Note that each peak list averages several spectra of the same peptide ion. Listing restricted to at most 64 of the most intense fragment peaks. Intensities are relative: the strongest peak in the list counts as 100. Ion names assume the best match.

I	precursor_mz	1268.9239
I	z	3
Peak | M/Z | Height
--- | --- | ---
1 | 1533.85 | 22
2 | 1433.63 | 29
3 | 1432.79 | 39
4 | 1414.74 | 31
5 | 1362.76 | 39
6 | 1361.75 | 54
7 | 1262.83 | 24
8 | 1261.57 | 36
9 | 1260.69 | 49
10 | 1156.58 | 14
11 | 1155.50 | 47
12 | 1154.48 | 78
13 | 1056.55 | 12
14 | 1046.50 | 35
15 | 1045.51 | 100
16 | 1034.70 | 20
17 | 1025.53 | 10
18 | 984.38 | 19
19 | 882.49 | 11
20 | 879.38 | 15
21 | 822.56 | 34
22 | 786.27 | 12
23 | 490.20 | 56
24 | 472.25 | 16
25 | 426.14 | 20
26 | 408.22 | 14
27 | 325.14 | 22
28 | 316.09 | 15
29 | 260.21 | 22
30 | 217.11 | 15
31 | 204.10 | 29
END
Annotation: 260.21 y2+ +LK | 490.20 y4+ +TE | 1045.51 y9+ | 1261.57 y11+ +SE | 1433.63 y13+ +AT | 217.11 b2+ +TD | 984.38 b9+ | 1154.48 b11+ +AV | 1414.74 b13+ +IF | 822.56 b15++ +ND | 879.38 b16++ +L | 472.25 y4-H2O+ | 1260.69 y23-H2O++ | 1262.83 p-H2O+++ | 1046.50 y9+ M+1 | 1155.50 b11+ M+1
Peptide call: TDEASNQTHAVIFNDLAQEDATATSEPQ[Deamidated]VTETELK [75%] or TDEASNQTHAVIFN[Deamidated]DLAQEDATATSEPQVTETELK [5%]

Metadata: Sampled organism(s): Zea mays. Ion dissociation was performed by HCD. Fragment tolerance: 0.5 m/z.